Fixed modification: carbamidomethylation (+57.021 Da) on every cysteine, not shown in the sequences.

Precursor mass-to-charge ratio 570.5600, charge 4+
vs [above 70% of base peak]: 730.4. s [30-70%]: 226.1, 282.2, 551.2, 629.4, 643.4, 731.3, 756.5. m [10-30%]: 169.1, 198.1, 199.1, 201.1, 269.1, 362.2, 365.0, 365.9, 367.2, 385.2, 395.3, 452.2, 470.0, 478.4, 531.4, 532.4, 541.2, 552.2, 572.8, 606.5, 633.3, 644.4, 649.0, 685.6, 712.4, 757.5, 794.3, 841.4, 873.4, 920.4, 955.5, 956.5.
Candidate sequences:
1. HMNSVPQK[Label:13C(6)15N(2)]PALIPQPTFTEK[Label:13C(6)15N(2)] (99%)
Formula: C90[13C]12H163N23[15N]4O29S; From protein: Nuclear pore complex protein Nup107 (NUP107, P57740); Residues: 766-785; Taxon: Homo sapiens
Assignments: b2 at 269.1 | b3-H2O at 365.0 | y6++ at 365.9 | y3-H2O or b10+++ at 367.2 | y3 at 385.2 | b4-H2O at 452.2 | y8++ at 478.4 | y4 at 532.4 | b5-H2O at 551.2 | b11++ at 606.5 | y5 at 633.3 | y6-H2O at 712.4 | y6 at 730.4 | y6 13C at 731.3 | b7 at 794.3 | y7-NH3 at 841.4 | y8 at 955.5 | y8 13C at 956.5

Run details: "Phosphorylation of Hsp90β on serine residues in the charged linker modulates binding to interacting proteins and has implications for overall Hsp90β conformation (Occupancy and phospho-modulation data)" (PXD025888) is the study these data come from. The sample was prepared from Homo sapiens. Instrument for these spectra: Orbitrap Fusion. Fragments were measured at unit resolution, so match them within 0.5 m/z.